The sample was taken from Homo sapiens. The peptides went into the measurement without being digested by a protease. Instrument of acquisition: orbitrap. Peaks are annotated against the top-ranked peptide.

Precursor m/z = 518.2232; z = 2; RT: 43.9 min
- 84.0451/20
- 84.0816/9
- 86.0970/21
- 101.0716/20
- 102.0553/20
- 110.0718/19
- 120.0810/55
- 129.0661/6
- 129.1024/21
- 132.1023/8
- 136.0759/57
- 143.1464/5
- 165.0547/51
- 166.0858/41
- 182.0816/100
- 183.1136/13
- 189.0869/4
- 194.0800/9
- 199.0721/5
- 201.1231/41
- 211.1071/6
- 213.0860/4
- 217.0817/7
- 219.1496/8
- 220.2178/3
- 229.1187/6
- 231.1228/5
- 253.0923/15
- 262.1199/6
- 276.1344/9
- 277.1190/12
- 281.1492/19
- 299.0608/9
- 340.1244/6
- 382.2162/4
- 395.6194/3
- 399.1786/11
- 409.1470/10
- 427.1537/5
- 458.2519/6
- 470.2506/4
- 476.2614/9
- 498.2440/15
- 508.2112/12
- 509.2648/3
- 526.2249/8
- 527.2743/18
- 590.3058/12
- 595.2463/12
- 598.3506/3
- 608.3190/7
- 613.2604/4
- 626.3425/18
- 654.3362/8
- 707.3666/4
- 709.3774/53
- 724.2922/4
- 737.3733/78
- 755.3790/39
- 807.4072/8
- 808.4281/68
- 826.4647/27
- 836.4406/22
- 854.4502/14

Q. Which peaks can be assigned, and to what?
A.
  166.0858 y1 +F
  253.0923 b2 +DH
  340.1244 b3 +S
  427.1537 b4 +S
  526.2249 b5 +V
  613.2604 b6 +S
  276.1344 y2-H2O
  277.1190 y2-NH3
  409.1470 b4-H2O
  508.2112 b5-H2O
  595.2463 b6-H2O
  724.2922 b7-H2O
  84.0451 E-H2O immonium
  101.0716 Q immonium
  102.0553 E immonium
  110.0718 H immonium
  120.0810 F immonium

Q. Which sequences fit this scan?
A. DHSSVSEQF
Estimated confidence: almost certain, 99%
Other candidates: n/a